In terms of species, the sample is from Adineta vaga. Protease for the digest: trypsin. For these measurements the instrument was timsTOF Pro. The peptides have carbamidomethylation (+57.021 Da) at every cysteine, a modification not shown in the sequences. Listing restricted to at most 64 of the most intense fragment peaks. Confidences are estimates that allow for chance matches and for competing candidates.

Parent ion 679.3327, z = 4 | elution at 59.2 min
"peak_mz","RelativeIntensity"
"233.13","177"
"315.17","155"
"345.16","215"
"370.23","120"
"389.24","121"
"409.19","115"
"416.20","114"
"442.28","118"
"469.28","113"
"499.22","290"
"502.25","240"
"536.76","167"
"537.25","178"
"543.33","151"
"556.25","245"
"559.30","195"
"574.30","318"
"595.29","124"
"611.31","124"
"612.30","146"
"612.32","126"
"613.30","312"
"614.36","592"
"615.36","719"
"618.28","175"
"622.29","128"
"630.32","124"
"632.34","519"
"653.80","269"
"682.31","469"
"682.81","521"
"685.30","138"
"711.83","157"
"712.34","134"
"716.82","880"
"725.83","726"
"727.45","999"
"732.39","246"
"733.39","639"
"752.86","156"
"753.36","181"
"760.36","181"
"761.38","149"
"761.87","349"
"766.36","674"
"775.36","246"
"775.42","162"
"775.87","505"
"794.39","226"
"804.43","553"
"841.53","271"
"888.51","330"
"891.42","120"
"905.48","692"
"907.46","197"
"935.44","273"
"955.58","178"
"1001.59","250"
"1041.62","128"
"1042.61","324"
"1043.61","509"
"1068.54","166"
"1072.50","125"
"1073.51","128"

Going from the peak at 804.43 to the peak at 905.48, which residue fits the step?
That is a gap of 101.05, so it matches threonine (T) (residue mass 101.05).

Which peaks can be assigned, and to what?
y3 +LEK 389.24 | y5 +GW 632.34 | y6 +T 733.39 | y7 +A 804.43 | y8 +T 905.48 | y9 +Y 1068.54 | b4 409.19 | b5 +F 556.25 | b6 +E 685.30 | b8 +IH 935.44 | b9 +H 1072.50 | b9 2+ 536.76 | b10 2+ +Y 618.28 | b11 2+ +A 653.80 | b12 2+ +G 682.31 | b13 2+ +S 725.83 | b14 2+ +V 775.36 | y10-H2O 2+ 574.30 | b13-H2O 2+ 716.82 | b14-H2O 2+ 766.36 | internal AGSV 315.17 | internal ATGW 416.20 | b12 2+ M+1 682.81 | b9 M+1 1073.51

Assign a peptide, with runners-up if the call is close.
AEAHFEIHHYAGSVPYTATGWLEK [99%]

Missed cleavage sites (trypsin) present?
No, none.

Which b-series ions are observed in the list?
b4, b5, b6, b8, b9, b10, b11, b12, b13 and b14.

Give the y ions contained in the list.
y3, y5, y6, y7, y8 and y9.